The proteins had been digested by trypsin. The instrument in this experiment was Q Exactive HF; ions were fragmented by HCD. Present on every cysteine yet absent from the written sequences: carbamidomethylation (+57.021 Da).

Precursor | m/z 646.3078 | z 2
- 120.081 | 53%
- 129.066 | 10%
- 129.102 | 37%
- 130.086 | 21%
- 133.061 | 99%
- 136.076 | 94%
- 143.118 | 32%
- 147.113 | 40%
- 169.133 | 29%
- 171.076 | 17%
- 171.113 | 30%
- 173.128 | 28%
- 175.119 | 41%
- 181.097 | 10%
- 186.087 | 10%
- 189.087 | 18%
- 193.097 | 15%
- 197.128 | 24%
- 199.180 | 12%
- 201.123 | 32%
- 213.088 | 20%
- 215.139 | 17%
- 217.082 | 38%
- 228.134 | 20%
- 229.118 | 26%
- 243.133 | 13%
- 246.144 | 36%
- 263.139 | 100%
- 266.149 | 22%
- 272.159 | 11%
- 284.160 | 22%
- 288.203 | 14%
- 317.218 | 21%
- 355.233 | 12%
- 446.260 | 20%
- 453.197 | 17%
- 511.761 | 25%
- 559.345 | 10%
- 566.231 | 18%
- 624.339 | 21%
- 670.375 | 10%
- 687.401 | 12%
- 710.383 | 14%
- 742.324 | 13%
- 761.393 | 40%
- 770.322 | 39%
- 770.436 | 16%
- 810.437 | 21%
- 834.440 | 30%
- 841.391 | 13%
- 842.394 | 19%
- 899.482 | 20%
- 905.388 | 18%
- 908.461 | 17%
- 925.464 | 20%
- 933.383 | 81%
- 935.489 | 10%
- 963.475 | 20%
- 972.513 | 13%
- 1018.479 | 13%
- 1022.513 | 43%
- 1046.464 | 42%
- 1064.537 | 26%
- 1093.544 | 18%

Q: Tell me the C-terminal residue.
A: Residue: asparagine (N).

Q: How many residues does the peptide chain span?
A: 11 residues in total.

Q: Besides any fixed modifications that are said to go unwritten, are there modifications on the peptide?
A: No modifications to list.

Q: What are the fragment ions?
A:
- y(1), 133.061
- y(2), 246.144
- b(2), 186.087
- b(5), 566.231
- b(7), 770.322
- b(8), 933.383
- b(9), 1046.464
- y(2)-H2O, 228.134
- y(2)-NH3, 229.118
- a(7), 742.324
- a(8), 905.388
- a(9), 1018.479
- imm. F, 120.081
- imm. Y, 136.076

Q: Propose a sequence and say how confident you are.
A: {"ANDHQGFYLLN": 0.99}

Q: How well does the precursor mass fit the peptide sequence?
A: The theoretical value, m/z 646.3069, yields a relative error of +1.4 ppm.

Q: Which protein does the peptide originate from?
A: Exportin-2 (CSE1L, P55060), residues 742 to 752.

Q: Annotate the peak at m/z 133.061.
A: m/z: 133.061 | Ion: y(1) | Description: the last residue (N), charge 1+